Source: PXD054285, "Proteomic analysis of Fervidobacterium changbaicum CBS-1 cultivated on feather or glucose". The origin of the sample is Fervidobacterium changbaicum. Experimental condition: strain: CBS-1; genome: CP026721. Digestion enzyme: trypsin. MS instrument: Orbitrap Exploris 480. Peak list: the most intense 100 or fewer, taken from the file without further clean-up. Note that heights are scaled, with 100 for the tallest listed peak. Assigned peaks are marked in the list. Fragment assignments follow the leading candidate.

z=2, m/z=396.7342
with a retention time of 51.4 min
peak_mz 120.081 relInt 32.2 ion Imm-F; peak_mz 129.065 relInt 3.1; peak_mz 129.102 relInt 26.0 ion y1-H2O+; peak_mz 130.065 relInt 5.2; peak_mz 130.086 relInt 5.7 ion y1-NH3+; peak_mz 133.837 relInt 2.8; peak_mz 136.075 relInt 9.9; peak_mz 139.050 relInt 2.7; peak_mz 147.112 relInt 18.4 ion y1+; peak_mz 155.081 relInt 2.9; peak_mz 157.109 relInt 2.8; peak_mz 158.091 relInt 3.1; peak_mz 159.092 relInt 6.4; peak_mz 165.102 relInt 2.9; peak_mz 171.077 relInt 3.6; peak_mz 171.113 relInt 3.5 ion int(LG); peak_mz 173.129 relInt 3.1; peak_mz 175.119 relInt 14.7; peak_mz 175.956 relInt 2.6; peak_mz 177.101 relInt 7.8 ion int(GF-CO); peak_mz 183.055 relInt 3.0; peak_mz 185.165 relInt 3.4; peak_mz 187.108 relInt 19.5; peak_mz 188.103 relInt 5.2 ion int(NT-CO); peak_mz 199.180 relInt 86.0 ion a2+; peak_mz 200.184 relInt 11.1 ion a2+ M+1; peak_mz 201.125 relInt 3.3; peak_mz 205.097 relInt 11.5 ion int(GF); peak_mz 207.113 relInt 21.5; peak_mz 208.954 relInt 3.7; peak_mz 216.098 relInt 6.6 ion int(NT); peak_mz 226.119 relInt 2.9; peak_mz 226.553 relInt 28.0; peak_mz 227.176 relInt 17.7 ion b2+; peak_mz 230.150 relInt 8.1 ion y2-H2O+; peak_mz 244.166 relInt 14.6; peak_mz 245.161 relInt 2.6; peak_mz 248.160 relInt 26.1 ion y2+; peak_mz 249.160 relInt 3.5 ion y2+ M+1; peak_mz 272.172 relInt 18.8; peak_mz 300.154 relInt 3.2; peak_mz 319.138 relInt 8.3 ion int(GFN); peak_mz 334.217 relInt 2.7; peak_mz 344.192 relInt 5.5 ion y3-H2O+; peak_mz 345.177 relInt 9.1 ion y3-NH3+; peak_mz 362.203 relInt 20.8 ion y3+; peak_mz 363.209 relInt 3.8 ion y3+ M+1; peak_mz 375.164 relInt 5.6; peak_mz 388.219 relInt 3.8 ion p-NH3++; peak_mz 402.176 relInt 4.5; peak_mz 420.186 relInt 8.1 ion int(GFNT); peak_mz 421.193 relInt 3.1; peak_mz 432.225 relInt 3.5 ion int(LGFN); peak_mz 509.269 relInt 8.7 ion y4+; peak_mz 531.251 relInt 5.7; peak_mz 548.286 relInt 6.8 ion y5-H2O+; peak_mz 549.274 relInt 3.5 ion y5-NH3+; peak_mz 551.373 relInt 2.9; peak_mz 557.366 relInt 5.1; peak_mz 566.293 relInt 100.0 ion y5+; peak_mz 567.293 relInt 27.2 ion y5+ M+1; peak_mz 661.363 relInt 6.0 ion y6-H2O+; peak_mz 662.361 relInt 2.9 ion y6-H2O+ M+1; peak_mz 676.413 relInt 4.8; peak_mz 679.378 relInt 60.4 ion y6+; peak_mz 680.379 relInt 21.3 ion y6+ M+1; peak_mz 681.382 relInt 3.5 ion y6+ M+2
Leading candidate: ILGFNTK [99%]
Theoretical neutral mass: 791.4541 Da | Mass error: -0.4 ppm | Matched intensity: 72% | From protein: tRNA(Met) cytidine acetate ligase (tmcAL, A0ABX5QT02) | Protein positions: 332-338 | Taxon: Fervidobacterium changbaicum | Observed mass: 791.454 Da | Order not shown by the fragments: none